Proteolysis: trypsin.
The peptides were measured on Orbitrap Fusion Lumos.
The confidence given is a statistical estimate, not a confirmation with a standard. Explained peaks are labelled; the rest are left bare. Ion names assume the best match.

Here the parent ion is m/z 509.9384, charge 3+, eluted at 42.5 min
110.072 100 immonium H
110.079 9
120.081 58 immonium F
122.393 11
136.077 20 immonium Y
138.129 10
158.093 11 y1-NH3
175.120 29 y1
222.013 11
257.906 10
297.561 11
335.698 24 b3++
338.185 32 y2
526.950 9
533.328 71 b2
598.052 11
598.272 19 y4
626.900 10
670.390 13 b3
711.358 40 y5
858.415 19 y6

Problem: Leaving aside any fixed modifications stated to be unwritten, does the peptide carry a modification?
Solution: Yes. To be listed: a TMTpro tag on the N-terminus.

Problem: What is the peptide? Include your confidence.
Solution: [TMTpro]-IDHFIMEYR, 0.99